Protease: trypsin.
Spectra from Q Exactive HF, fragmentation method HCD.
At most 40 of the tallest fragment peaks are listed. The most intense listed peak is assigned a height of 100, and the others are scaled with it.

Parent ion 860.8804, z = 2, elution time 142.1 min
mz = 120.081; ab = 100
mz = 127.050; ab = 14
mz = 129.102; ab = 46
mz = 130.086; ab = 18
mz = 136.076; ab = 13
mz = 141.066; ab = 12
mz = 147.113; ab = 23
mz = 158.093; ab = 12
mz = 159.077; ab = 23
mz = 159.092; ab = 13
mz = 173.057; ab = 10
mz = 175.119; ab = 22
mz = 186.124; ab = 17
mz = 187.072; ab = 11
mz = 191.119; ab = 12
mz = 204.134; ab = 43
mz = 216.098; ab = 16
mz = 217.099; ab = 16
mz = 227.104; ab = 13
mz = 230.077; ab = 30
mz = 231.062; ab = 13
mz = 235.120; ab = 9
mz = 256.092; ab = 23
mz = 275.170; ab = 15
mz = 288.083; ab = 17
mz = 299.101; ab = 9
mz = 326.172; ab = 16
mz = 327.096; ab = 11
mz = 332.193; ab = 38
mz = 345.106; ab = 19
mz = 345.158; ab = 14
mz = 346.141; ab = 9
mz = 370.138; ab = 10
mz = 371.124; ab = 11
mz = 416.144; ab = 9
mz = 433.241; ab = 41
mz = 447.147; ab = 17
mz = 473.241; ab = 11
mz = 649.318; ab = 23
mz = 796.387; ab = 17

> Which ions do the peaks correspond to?
- y(1) +K, 147.113
- y(2) +G, 204.134
- y(3) +A, 275.170
- y(4) +G, 332.193
- y(5) +T, 433.241
- y(7) +SE, 649.318
- y(8) +F, 796.387
- b(3) +GGD, 230.077
- b(4) +D, 345.106
- b(5) +A, 416.144
- y(1)-H2O, 129.102
- y(1)-NH3, 130.086
- y(2)-H2O, 186.124
- b(4)-H2O, 327.096
- int TG-H2O, 141.066
- int TG, 159.077
- int GD, 173.057
- int DA, 187.072
- int NT, 216.098
- int DD, 231.062
- int GDD, 288.083
- immonium F, 120.081

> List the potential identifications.
GGDDAFNTFFSETGAGK, probability 0.99

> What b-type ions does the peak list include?
b3, b4 and b5.

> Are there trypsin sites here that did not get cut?
No.